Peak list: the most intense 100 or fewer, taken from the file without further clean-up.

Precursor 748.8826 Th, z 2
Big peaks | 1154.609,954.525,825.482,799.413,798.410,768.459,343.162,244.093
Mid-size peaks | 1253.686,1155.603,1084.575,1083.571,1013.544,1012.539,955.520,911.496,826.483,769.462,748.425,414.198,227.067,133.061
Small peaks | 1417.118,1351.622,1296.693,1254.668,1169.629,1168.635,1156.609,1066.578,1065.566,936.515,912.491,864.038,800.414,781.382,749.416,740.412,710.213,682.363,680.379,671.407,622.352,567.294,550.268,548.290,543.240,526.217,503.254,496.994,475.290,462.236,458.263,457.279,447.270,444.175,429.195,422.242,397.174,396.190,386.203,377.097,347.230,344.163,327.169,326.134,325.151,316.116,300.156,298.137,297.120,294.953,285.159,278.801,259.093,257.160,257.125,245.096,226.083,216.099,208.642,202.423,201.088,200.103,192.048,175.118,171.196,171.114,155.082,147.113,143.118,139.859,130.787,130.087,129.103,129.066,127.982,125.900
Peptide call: DQVAEEGPPVQSLK (99%)
Modified residues: none; Chemical formula: C64H105N17O24; Bonds covered: 10 of 13; Taxon: Homo sapiens; Observed mass: 1495.751 Da; Order not fixed by the main ion series: D1-Q2, P9-V10, S12-L13
Fragment annotation:
147.11: y1+ +K
347.23: y3+ +SL
475.29: y4+ +Q
671.41: y6+ +PV
768.46: y7+ +P
825.48: y8+ +G
954.53: y9+ +E
1083.57: y10+ +E
1154.61: y11+ +A
1253.69: y12+ +V
244.09: b2+ +DQ
343.16: b3+ +V
414.20: b4+ +A
543.24: b5+ +E
129.10: y1-H2O+
130.09: y1-NH3+
457.28: y4-H2O+
458.26: y4-NH3+
936.52: y9-H2O+
1065.57: y10-H2O+
682.36: y13-H2O++
226.08: b2-H2O+
227.07: b2-NH3+
325.15: b3-H2O+
326.13: b3-NH3+
396.19: b4-H2O+
397.17: b4-NH3+
526.22: b5-NH3+
216.10: a2+
386.20: a4+
143.12: internal-VA-CO
155.08: internal-GP
171.11: internal-VA
201.09: internal-AE
259.09: internal-EE
300.16: internal-VAE
316.12: internal-EEG
422.24: internal-PPVQ
429.20: internal-VAEE
622.35: internal-PPVQSL
245.10: b2+ isotope
344.16: b3+ isotope
769.46: y7+ isotope
826.48: y8+ isotope
1066.58: y10-H2O+ isotope
1084.58: y10+ isotope
1155.60: y11+ isotope
1156.61: y11+ 2nd isotope
Probably mixed in: AQGAGVTLPPTPSGSR (2+, m/z 748.40): y1+ 175.12, b2+ 200.10, b3+ 257.13, y5+ 503.25, y8+ 798.41, y9+ 911.50, y10+ 1012.54, y12+ 1168.64, y14+ 1296.69

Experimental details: Taxon: Homo sapiens. Fragmentation = HCD.